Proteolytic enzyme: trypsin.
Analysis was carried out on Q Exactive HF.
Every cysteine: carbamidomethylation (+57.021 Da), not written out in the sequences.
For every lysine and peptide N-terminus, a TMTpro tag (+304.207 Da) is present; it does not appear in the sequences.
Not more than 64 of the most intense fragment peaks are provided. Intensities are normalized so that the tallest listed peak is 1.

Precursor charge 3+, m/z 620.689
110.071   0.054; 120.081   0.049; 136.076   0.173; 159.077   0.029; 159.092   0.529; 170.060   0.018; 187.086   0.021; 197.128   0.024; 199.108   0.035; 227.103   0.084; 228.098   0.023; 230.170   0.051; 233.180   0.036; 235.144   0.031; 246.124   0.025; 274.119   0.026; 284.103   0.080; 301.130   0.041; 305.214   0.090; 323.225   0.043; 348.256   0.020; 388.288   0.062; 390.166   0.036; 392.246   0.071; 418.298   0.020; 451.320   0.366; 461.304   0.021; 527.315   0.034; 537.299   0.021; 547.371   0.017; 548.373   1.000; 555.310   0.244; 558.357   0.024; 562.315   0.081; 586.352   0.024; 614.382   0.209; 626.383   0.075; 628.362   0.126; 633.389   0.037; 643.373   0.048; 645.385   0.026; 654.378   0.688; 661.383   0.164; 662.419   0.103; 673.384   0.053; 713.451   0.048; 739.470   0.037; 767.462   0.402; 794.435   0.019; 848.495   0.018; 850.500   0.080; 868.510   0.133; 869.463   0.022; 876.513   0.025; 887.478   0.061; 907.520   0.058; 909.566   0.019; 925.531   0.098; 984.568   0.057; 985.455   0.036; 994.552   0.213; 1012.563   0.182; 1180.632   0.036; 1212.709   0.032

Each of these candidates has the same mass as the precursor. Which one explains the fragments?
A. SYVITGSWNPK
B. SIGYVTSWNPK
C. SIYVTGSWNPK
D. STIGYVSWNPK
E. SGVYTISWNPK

A; SYVITGSWNPK. The b and y ion matches total 11 for A, 7 for B, 9 for C, 7 for D and 7 for E.

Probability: 0.99
Matched peaks: 451.32 (y1 +K), 548.37 (y2 +P), 662.42 (y3 +N), 848.50 (y4 +W), 392.25 (b1 +S), 555.31 (b2 +Y), 654.38 (b3 +V), 767.46 (b4 +I), 868.51 (b5 +T), 925.53 (b6 +G), 1012.56 (b7 +S), 645.39 (y3-NH3), 537.30 (b2-H2O), 850.50 (b5-H2O), 907.52 (b6-H2O), 994.55 (b7-H2O), 1180.63 (b8-H2O), 527.32 (a2), 626.38 (a3), 739.47 (a4), 984.57 (a7), 159.08 (int TG), 246.12 (int SW-CO), 274.12 (int SW), 301.13 (int WN), 136.08 (imm(Y)), 159.09 (imm(W)), 305.21 (intact tag)